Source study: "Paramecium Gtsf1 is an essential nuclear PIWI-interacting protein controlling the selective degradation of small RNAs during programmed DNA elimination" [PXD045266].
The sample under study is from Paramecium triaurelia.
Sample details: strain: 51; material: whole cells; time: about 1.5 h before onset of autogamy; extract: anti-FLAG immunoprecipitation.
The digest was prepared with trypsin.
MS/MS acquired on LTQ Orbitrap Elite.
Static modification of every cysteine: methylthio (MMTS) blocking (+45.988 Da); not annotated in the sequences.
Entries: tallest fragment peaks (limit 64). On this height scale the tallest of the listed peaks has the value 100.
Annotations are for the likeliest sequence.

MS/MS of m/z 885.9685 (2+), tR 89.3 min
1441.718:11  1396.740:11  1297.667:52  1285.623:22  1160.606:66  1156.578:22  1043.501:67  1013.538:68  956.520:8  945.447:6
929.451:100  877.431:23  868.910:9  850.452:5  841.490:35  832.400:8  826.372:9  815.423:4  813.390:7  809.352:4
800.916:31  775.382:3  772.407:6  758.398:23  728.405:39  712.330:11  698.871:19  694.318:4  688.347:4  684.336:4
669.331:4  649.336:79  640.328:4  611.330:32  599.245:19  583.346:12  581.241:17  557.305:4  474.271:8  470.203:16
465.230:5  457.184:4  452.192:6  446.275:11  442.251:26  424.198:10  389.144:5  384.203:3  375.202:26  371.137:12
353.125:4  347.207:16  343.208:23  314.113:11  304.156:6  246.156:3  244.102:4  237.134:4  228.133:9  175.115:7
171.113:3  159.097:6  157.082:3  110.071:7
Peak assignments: 246.156 = y2 +AR, 446.275 = y4 +TV, 728.405 = y7 +PGQ, 841.490 = y8 +L, 956.520 = y9 +D, 1013.538 = y10 +G, 1160.606 = y11 +F, 1297.667 = y12 +H, 649.336 = y12 2+, 1396.740 = y13 +V, 698.871 = y13 2+, 772.407 = y14 2+ +F, 800.916 = y15 2+ +G, 850.452 = y16 2+ +V, 171.113 = b2 +AV, 228.133 = b3 +G, 375.202 = b4 +F, 474.271 = b5 +V, 611.330 = b6 +H, 758.398 = b7 +F, 815.423 = b8 +G, 557.305 = y5-NH3, 640.328 = y12-H2O 2+, 347.207 = a4, 237.134 = internal-VH, 384.203 = internal-FVH, 457.184 = internal-HFGD, 110.071 = imm(H)
Possible identities:
* AVGFVHFGDLPGQTVAR (0.99)
Formula: C81H123N23O22
Calculated monoisotopic mass: 1769.9213 Da
Error: +0.6 ppm
Matched intensity: 53%
Bond coverage: 12 of 16
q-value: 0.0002
Source protein: Uncharacterized protein (POCTA_138.1.T0090058, A0A8S1SCR8)
Position in protein: 7214-7230
Neutral mass: 1769.922 Da